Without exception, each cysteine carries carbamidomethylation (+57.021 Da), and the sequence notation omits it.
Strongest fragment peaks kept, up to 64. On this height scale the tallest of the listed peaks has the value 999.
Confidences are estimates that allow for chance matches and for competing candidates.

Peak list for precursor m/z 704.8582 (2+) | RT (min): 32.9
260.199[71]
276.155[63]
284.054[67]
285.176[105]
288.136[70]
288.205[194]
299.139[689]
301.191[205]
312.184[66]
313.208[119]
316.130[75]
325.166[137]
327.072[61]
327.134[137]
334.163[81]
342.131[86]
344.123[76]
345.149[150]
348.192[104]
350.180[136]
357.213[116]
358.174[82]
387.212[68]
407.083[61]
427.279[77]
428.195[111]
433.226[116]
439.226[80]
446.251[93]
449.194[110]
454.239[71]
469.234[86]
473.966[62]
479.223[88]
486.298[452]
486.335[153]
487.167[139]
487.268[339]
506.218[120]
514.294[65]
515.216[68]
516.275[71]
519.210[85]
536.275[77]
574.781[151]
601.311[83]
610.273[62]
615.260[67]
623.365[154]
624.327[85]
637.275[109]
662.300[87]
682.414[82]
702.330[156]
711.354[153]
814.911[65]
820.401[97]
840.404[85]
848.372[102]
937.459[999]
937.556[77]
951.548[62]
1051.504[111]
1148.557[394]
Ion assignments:
m/z 301.191: y3+ +GPK
m/z 487.268: y4+ +W
m/z 624.327: y5+ +H
m/z 711.354: y6+ +S
m/z 840.404: y7+ +E
m/z 937.459: y8+ +P
m/z 469.234: y8++
m/z 1051.504: y9+ +N
m/z 1148.557: y10+ +P
m/z 574.781: y10++
m/z 637.275: int PESHW
Best match: FLPNPESHWGPK
Posterior probability: 0.99
PTMs: none
Formula: C67H93N17O17
Monoisotopic mass: 1407.6935 Da
Precursor error: +5.9 ppm
Share of listed intensity explained: 31%
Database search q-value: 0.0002
Organism: Hordeum vulgare
Measured neutral mass: 1407.702 Da

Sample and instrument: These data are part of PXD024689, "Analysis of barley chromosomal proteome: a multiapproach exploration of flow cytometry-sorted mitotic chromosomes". Sample organism: Hordeum vulgare. Experimental condition: strain: Morex. Digested with trypsin. The data come from maXis.